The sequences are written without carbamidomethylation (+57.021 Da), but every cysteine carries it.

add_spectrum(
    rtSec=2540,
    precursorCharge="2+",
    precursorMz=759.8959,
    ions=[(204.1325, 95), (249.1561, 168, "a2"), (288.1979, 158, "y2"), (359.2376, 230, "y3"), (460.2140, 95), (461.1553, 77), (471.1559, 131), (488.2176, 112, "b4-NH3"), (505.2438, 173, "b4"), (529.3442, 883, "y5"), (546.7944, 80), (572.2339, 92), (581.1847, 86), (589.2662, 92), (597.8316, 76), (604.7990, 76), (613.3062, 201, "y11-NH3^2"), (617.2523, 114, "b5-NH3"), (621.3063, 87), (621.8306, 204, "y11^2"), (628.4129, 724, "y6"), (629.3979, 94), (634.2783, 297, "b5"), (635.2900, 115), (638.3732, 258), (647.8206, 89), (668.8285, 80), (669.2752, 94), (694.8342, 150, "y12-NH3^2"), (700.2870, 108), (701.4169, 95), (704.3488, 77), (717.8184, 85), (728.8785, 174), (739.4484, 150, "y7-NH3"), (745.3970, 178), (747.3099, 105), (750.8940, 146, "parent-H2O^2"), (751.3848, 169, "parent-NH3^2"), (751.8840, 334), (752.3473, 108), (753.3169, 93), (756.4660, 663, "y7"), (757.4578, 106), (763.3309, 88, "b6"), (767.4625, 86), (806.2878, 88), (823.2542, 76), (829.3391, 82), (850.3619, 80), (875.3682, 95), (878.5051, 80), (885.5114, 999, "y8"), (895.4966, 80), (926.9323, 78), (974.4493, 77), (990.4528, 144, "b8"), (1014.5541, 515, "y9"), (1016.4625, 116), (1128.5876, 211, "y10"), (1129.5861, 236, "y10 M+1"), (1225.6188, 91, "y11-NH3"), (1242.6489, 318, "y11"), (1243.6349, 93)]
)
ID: LYNNEEQVGLAIR, probability 99%
Mods: none | Chemical formula: C66H107N19O22 | Precursor mass error: -4.3 ppm | Bond coverage: 9 of 12 | Neutral mass: 1517.777 Da | Specificity: one end was not made by the enzyme | Order not fixed by the main ion series: L1-Y2, G9-L10, I12-R13

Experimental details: The sample is from Homo sapiens. Experimental condition: material: esophagogastric junction tissue. Digested with trypsin. The mass spectrometer used for acquisition was autoflex.